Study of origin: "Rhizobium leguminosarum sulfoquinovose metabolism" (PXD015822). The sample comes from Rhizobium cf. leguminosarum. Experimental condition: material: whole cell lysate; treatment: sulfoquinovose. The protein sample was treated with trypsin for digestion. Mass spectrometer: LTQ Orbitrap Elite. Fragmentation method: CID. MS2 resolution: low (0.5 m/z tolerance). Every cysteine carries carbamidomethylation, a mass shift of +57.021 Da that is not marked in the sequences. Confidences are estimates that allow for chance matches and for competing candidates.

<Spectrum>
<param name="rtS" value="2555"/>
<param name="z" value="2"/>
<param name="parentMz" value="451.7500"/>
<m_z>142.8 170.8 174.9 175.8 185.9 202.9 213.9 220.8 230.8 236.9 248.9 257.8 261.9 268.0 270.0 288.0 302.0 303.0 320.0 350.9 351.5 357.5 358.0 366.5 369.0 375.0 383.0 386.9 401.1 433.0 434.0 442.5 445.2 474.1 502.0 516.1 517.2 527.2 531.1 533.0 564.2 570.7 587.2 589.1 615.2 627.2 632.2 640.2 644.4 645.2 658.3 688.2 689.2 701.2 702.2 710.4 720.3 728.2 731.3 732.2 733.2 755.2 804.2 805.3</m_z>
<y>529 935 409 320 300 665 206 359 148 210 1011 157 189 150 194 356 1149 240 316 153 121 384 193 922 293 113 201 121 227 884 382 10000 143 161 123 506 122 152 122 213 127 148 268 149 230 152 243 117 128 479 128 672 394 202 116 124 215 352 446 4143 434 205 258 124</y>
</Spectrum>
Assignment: GLSEDIIR (prob. 98%)
Mods: none
Elemental formula: C38H67N11O14
Calculated monoisotopic mass: 901.4869 Da
Precursor error: -1.6 ppm
Matched intensity: 59%
Backbone bonds with an ion: 6 of 7
Observed mass: 901.485 Da
Residues whose order the peaks leave open: G1-L2
Explained peaks:
170.8: b2
174.9: y1
288.0: y2
366.5: y6++
369.0: b4-H2O
401.1: y3
442.5: parent-H2O++
516.1: y4
517.2: y4 isotope
587.2: a6
615.2: b6
645.2: y5
728.2: b7
732.2: y6
733.2: y6 isotope